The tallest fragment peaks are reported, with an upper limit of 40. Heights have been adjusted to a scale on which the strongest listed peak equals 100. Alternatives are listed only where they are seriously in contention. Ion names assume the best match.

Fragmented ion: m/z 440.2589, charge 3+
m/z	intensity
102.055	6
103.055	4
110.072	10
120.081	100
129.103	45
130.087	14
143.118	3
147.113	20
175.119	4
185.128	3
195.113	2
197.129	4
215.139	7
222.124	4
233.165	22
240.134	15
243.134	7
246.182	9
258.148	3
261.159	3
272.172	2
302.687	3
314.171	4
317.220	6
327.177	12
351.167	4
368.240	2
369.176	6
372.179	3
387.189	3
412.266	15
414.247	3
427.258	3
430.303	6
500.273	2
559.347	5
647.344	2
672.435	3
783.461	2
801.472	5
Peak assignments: imm(E) 102.055; imm(F) 120.081; y1-H2O 129.103; y1-NH3 130.087; y1 147.113; int(LA) 185.128; int(IE-CO) 215.139; a2 233.165; int(EK-H2O) 240.134; int(IE) 243.134; y2 246.182; int(EK) 258.148; b2 261.159; int(ELA) 314.171; y3 317.220; int(EKE-H2O) 369.176; int(EIE) 372.179; int(EKE) 387.189; int(IELA) 427.258; y4 430.303; int(IEKE) 500.273; y5 559.347; b5 647.344; y6 672.435; y7-H2O 783.461; y7 801.472
Putative peptide: FIEKEIELAVK
Reliability: confident
Close rivals: none
Modifications: none
Formula: C62H103N13O18
Monoisotopic mass: 1317.7544 Da
Mass error: +0.4 ppm
Share of listed intensity explained: 81%
Source protein: 5-methyltetrahydropteroyltriglutamate--homocysteine S-methyltransferase (met-8, Q1K5P6)

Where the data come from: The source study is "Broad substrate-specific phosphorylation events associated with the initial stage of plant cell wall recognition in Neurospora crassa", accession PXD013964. Sample source (organism): Neurospora crassa. Sample details: strain: FGSC 2489; genotype: wild type; medium: Vogel's salts, pre-grown on 2% sucrose; treatment: D-xylose; dose: 2 mM; time: 2 minute; extract: IMAC phosphopeptide enrichment. The proteins underwent trypsin digestion. Instrument for these spectra: Q Exactive.